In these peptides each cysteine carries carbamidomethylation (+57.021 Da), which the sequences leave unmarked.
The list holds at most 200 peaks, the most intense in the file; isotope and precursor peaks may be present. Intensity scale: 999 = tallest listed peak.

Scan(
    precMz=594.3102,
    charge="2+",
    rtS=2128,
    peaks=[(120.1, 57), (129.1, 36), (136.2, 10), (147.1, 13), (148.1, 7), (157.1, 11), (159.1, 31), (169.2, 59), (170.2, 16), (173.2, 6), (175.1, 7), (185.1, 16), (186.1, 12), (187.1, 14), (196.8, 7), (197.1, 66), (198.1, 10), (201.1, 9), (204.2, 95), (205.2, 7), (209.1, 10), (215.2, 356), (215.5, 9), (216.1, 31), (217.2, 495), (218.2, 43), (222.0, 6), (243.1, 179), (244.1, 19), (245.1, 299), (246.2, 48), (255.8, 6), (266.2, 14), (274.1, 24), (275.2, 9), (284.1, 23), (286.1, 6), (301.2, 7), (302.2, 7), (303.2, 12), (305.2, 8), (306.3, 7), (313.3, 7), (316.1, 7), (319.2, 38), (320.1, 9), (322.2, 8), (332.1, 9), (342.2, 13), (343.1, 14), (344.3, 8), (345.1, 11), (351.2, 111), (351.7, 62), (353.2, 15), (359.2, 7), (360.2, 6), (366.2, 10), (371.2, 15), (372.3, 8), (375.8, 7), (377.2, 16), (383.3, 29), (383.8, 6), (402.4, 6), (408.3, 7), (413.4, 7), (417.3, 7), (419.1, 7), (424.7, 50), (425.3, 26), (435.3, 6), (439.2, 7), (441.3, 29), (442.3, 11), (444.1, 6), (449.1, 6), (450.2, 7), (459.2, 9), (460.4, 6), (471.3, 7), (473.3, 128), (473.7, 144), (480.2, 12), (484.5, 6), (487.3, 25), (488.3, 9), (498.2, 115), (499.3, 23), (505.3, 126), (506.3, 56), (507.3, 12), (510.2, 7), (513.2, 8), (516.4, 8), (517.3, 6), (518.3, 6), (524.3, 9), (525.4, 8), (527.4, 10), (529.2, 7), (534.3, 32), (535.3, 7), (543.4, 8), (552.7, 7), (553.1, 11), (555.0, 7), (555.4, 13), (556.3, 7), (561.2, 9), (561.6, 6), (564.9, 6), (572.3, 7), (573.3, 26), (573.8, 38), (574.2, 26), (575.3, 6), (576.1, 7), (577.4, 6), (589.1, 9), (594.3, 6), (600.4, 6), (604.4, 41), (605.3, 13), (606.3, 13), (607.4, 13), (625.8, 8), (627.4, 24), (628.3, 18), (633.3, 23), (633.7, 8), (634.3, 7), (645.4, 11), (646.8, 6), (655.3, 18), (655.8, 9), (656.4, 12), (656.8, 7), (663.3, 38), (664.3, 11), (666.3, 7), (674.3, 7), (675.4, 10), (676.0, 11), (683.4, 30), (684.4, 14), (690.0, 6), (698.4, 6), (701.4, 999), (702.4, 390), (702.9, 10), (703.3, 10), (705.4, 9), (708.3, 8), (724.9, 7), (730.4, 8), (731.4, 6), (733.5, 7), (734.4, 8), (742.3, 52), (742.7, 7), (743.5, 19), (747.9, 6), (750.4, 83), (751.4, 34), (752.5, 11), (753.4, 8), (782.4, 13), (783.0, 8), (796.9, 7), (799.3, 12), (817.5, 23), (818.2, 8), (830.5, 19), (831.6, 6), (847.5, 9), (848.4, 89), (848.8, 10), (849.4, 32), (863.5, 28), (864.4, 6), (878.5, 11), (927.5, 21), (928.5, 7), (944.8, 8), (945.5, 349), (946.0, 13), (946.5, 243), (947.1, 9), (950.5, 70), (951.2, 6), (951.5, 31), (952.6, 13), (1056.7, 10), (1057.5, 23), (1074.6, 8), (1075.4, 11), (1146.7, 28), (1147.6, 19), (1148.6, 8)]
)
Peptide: LEPFPVWDGK (prob. 0.99)
Theoretical neutral mass: 1186.6023 Da
Explained intensity: 46%
Bond coverage: 7 of 9
Source protein: Aconitate hydratase (Nmar_1482, A9A4S4)
Location: 544-553
Order taken from the database: L1-E2, G9-K10
What each peak is:
  701.4 y6
  702.4 y6 isotope
  215.2 a2
  945.5 y8
  243.1 b2
  473.3 y8 2+
  505.3 y4
  351.2 y6 2+
  204.2 y2
  848.4 y7
  120.1 imm. F
  506.3 y4 isotope
  424.7 y7 2+
  604.4 y5
  319.2 y3
  129.1 y1-H2O
  159.1 imm. W
  1057.5 y9-NH3
  927.5 y8-H2O
  605.3 y5 isotope
  928.5 y8-H2O isotope

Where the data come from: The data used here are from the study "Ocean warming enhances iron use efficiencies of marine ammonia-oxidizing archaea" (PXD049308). Sample organism: Nitrosopumilus maritimus SCM1. Sample conditions: strain: SCM1; material: whole cells; medium: trace metal clean medium with 1 mM ammonia. Digestion of the proteins employed trypsin. The mass spectrometer was Orbitrap Fusion. Expect fragment mass errors of up to 0.5 m/z.